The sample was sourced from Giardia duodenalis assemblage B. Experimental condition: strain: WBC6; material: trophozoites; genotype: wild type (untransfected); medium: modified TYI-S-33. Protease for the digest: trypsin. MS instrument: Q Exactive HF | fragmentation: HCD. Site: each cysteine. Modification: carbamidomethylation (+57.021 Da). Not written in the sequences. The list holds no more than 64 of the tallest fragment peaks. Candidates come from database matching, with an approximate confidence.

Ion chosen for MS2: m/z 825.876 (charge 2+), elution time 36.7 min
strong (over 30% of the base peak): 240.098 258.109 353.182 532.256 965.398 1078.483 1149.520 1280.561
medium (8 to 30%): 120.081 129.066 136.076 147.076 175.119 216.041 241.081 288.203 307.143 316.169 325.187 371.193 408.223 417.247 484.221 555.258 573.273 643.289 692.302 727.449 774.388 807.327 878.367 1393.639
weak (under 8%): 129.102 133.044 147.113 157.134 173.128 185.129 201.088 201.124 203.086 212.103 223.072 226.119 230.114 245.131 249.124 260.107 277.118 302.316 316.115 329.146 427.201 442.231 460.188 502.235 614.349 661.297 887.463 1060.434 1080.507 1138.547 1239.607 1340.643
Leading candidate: EQIMALSADCDELR (confidence 99%)
Chemical formula: C66H111N19O26S2 | Calculated mass: 1649.7389 Da | Intensity explained: 71% | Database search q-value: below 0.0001
Peak labels: y8 = 965.398, b2 = 258.109, y9 = 1078.483, y10 = 1149.520, b3-H2O = 353.182, y11 = 1280.561, b2-H2O = 240.098, y7 = 878.367, y5 = 692.302, b3 = 371.193, y12 = 1393.639, b4-H2O = 484.221, y6 = 807.327, y3 = 417.247, y1 = 175.119, y2 = 288.203, b5-H2O = 555.258, int(IMA) = 316.169, b2-NH3 = 241.081, b5 = 573.273, int(IM) = 245.131, int(LS-CO) = 173.128, int(AL-CO) = 157.134, int(AL) = 185.129, int(LS) = 201.124, a2 = 230.114, int(MA) = 203.086, b4 = 502.235, Imm-C(cam) = 133.044